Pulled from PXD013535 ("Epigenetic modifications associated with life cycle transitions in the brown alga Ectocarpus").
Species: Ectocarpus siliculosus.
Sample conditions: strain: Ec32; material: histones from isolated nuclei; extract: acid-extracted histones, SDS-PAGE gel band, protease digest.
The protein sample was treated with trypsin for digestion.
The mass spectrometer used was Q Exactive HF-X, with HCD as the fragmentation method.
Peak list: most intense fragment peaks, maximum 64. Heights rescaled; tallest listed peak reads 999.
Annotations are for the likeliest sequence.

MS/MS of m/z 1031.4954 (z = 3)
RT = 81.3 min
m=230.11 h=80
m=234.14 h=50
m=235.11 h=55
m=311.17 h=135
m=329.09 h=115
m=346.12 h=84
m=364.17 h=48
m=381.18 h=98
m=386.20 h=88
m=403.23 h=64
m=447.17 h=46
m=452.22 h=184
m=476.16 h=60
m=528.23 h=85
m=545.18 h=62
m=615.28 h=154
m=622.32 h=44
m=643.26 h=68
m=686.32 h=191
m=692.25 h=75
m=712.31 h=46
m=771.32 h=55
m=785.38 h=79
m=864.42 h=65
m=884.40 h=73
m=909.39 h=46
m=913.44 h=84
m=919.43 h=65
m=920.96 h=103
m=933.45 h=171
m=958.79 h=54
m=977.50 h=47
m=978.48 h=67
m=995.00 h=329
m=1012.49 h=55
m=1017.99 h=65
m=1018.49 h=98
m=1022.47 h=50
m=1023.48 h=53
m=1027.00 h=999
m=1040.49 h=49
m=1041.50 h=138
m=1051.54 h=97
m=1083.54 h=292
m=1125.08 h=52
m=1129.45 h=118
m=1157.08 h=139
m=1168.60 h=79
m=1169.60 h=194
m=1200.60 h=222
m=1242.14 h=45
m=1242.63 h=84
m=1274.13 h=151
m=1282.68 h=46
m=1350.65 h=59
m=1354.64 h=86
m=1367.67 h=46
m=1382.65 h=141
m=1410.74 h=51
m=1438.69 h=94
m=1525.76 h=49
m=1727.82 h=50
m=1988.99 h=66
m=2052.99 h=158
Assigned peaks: 234.14 [y2], 381.18 [y3], 452.22 [y4], 615.28 [y5], 686.32 [y6], 785.38 [y7], 913.44 [y8], 1041.50 [y9], 1169.60 [y10], 1282.68 [y11], 1410.74 [y12], 1525.76 [y13], 1727.82 [y15], 864.42 [y15²⁺], 920.96 [y16²⁺], 978.48 [y17²⁺], 2052.99 [y18], 1027.00 [y18²⁺], 1083.54 [y19²⁺], 1157.08 [y20²⁺], 1200.60 [y21²⁺], 1274.13 [y22²⁺], 1382.65 [y24²⁺], 386.20 [b4], 1040.49 [b9], 622.32 [y6-CH4SO], 1988.99 [y18-CH4SO], 995.00 [y18-CH4SO²⁺], 1018.49 [y18-NH3²⁺], 1051.54 [y19-CH4SO²⁺], 1125.08 [y20-CH4SO²⁺], 1168.60 [y21-CH4SO²⁺], 1350.65 [y24-CH4SO²⁺], 311.17 [b3-H2O], 528.23 [b5-H2O], 909.39 [b8-H2O], 1022.47 [b9-H2O], 1012.49 [a9], 230.11 [TQ internal], 235.11 [FS internal], 346.12 [QGC(+57.02) internal], 447.17 [TQGC(+57.02) internal], 643.26 [PDLSDD internal], 1023.48 [b9-H2O iso1]
Match: VTQGC(+57.02)FSFLPDLSDDQIKQQVAYAM(+15.99)SK (confidence 99%)
Modified residues: carbamidomethylation on C5 and oxidation on M25
Calculated mass: 3091.4631 Da
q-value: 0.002
Organism: Ectocarpus siliculosus
Order not fixed by the main ion series: V1-Q3, S13-D14, S26-K27